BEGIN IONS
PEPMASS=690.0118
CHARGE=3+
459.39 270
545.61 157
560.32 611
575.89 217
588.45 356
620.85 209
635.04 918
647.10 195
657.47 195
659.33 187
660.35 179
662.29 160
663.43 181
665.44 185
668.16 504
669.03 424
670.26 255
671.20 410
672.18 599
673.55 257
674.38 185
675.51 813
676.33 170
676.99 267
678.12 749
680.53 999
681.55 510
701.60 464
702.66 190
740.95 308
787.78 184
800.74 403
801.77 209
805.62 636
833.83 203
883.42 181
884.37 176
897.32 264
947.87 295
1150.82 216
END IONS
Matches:
#1 AGVGQHEASW[+31.9898]GGVVIEGVQR (outside chance)
Precursor neutral mass: 2067.014 Da
Peaks accounted for:
  635.04 b13²⁺
  675.51 b14-H2O²⁺
  805.62 b16²⁺
  701.60 y6
  800.74 y7
  588.45 y5
  740.95 b15²⁺
  947.87 b19²⁺
  459.39 y4
  801.77 y7 iso1
  702.66 y6 iso1

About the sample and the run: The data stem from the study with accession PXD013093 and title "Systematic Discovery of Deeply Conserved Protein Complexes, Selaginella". The sample was prepared from Selaginella moellendorffii. Experimental condition: run type: fraction series; material: green tissue; extract: native protein extract, size exclusion chromatography; fraction: SEC fraction 12. Proteolysis: trypsin. Spectrometer: Orbitrap Fusion Lumos. Fragment m/z values are accurate only to about 0.5.